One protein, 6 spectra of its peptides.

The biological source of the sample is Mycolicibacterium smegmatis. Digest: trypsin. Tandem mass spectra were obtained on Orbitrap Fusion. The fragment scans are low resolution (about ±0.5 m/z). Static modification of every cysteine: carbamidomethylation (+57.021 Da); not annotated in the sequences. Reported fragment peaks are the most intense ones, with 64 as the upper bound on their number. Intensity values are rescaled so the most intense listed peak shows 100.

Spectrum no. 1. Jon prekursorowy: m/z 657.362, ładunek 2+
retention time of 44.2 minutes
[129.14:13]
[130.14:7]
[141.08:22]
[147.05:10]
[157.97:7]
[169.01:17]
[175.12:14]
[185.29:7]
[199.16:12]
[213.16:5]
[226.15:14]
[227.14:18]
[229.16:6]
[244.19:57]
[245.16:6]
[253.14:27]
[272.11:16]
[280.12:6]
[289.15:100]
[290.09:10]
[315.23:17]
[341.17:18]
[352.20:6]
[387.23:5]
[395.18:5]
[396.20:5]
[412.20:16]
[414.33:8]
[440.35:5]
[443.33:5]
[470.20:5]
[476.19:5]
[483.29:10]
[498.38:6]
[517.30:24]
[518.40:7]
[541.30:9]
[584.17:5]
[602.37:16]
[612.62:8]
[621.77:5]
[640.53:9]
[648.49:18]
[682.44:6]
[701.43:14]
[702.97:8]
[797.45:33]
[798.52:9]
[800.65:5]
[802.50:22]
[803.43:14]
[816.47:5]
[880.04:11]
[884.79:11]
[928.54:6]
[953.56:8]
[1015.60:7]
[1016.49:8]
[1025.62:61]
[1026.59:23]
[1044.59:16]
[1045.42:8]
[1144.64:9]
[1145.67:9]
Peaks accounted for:
- 175.12: y_1
- 289.15: y_2
- 517.30: y_4
- 816.47: y_7
- 1044.59: y_9
- 498.38: b_4
- 682.44: b_6
- 797.45: b_7
- 1025.62: b_9
- 272.11: y_2-NH3
- 387.23: y_3-NH3
- 928.54: y_8-NH3
- 253.14: b_2-NH3
- 341.17: a_3
- 648.49: parent-H2O 2+
- 518.40: y_4 13C
- 798.52: b_7 13C
- 1026.59: b_9 13C
- 1045.42: y_9 13C
Top hit: LRVEIADIDNR
How sure: firm

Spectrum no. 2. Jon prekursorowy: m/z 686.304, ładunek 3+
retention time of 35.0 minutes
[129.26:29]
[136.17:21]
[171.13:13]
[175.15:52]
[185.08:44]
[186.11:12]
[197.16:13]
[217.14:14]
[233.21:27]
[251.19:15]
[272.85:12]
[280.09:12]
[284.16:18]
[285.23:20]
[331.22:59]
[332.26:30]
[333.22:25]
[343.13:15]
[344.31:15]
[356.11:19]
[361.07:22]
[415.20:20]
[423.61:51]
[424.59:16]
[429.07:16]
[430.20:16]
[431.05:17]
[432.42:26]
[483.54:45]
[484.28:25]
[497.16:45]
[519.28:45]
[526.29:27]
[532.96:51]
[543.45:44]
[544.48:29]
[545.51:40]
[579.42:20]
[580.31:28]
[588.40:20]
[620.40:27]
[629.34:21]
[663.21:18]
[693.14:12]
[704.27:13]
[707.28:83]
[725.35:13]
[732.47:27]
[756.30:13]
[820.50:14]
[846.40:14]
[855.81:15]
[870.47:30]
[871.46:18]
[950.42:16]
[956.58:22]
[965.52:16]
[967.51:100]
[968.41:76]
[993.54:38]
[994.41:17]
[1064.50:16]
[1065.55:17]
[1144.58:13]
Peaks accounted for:
- 175.15: y_1
- 333.22: y_3
- 519.28: y_5
- 620.40: y_6
- 707.28: y_7
- 870.47: y_8
- 967.51: y_9
- 484.28: y_9 2+
- 1064.50: y_10
- 532.96: y_10 2+
- 285.23: b_4 2+
- 732.47: b_5
- 846.40: b_6
- 423.61: b_6 2+
- 993.54: b_7
- 497.16: b_7 2+
- 545.51: b_8 2+
- 136.17: imm. Y
- 871.46: y_8 13C
- 968.41: y_9 13C
- 994.41: b_7 13C
Top hit: YMHHYNFPPYSTGETGR
How sure: firm

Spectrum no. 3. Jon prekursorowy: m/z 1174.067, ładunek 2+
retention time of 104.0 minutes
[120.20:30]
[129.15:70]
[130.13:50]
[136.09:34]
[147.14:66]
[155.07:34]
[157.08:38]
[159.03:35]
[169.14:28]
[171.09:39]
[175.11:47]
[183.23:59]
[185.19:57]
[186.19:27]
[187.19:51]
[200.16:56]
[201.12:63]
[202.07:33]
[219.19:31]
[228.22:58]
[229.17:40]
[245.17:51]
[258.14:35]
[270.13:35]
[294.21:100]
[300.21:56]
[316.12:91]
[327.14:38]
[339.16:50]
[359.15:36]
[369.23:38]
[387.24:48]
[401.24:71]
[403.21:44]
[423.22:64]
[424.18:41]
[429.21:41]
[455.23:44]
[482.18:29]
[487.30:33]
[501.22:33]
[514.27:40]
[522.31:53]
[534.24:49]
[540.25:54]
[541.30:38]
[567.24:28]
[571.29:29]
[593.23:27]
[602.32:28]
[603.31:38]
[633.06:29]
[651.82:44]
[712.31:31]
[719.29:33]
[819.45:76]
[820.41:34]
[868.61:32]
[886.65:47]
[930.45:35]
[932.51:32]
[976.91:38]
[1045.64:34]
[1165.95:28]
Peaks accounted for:
- 147.14: y_1
- 294.21: y_2
- 540.25: y_4
- 712.31: y_6
- 930.45: y_8
- 603.31: b_5
- 819.45: b_7
- 932.51: b_8
- 401.24: b_3-H2O
- 129.15: a_1 or y_1-H2O
- 651.82: y_12 2+ or b_12 2+
- 1045.64: b_9 or y_9
- 1165.95: parent-NH3 2+
- 120.20: imm. F
- 136.09: imm. Y
- 820.41: b_7 13C
Top hit: RYVALTDILGAEDAFGDMDFK
How sure: firm

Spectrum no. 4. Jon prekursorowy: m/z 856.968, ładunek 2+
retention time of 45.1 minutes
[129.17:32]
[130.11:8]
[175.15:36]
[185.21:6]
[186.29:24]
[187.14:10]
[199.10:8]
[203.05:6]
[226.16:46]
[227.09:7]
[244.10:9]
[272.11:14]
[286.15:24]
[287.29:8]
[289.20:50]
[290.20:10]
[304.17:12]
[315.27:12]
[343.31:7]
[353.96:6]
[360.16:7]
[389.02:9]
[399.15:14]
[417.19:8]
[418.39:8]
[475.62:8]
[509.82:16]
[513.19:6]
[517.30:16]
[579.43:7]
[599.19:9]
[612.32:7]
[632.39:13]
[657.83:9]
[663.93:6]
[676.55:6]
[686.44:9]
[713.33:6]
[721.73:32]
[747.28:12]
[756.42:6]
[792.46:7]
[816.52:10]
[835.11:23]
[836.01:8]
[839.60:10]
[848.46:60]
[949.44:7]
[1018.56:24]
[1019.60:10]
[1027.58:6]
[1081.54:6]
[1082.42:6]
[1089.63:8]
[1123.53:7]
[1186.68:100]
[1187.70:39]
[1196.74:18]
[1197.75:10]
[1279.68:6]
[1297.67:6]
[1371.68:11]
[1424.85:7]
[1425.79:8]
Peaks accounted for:
- 175.15: y_1
- 289.20: y_2
- 517.30: y_4
- 632.39: y_5
- 816.52: y_7
- 721.73: y_12 2+
- 272.11: b_3
- 513.19: b_5
- 1081.54: b_10
- 1196.74: b_11
- 686.44: y_6-NH3
- 1027.58: y_9-NH3
- 129.17: a_2
- 244.10: a_3
- 1197.75: b_11 13C
Top hit: VGDKLRVEIADIDNR
How sure: firm

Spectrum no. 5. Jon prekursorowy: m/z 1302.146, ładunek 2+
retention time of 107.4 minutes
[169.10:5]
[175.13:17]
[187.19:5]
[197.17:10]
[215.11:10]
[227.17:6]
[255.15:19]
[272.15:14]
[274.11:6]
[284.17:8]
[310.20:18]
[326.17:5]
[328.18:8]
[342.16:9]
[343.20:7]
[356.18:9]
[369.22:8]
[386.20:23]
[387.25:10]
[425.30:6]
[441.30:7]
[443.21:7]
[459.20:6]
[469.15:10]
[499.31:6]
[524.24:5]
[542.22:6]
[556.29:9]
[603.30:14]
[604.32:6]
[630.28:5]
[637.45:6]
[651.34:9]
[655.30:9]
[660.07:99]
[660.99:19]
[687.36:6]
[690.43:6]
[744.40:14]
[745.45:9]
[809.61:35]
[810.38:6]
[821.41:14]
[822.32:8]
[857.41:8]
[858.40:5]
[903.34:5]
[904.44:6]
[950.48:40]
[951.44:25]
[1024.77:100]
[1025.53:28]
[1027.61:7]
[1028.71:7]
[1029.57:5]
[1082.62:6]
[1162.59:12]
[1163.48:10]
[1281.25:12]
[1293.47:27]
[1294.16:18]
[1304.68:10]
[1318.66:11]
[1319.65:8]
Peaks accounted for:
- 175.13: y_1
- 272.15: y_2
- 343.20: y_3
- 603.30: y_5
- 690.43: y_6
- 821.41: y_7
- 950.48: y_8
- 1162.59: y_10
- 1318.66: y_11
- 660.07: y_11 2+
- 809.61: y_14 2+
- 1024.77: y_18 2+
- 215.11: b_2
- 328.18: b_3
- 441.30: b_4
- 556.29: b_5
- 655.30: b_6
- 857.41: b_8
- 255.15: y_2-NH3
- 326.17: y_3-NH3
- 197.17: b_2-H2O
- 310.20: b_3-H2O
- 637.45: b_6-H2O
- 187.19: a_2
- 1293.47: parent-H2O 2+
- 604.32: y_5 13C
- 822.32: y_7 13C
- 858.40: b_8 13C
- 951.44: y_8 13C
- 1163.48: y_10 13C
- 1319.65: y_11 13C
Top hit: LTILDVMAEAIDRPDEMSPYAPR
How sure: firm

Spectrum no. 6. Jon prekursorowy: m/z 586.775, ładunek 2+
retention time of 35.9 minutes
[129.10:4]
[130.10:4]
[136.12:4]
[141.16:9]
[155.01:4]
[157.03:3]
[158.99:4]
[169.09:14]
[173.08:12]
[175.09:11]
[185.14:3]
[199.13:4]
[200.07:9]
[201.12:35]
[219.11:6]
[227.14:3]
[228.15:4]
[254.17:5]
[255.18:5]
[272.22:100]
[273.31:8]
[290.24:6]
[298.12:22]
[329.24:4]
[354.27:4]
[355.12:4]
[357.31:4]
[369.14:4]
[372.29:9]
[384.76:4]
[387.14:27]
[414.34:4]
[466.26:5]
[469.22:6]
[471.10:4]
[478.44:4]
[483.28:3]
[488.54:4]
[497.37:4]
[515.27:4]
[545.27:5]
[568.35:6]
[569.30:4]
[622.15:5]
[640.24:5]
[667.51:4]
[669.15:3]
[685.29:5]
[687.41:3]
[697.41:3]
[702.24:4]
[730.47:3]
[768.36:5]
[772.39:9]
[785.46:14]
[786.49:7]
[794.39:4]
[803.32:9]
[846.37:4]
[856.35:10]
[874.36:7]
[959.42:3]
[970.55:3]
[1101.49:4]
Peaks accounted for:
- 219.11: y_2
- 290.24: y_3
- 387.14: y_4
- 702.24: y_7
- 1101.49: y_12
- 201.12: b_2
- 329.24: b_4
- 685.29: b_8
- 272.22: y_3-H2O
- 369.14: y_4-H2O
- 568.35: b_7-H2O
- 768.36: b_9-H2O
- 173.08: a_2
- 372.29: a_5
Top hit: AEGAAADVTPAEA
How sure: firm

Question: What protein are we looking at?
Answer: Polyribonucleotide nucleotidyltransferase (pnp, A0QVQ5).

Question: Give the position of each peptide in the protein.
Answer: YMHHYNFPPYSTGETGR (408-424), RYVALTDILGAEDAFGDMDFK (514-534), LTILDVMAEAIDRPDEMSPYAPR (571-593), VGDKLRVEIADIDNR (710-724), LRVEIADIDNR (714-724), AEGAAADVTPAEA (751-763).

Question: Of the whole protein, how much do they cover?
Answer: Out of 763 residues, 89; that is 12%.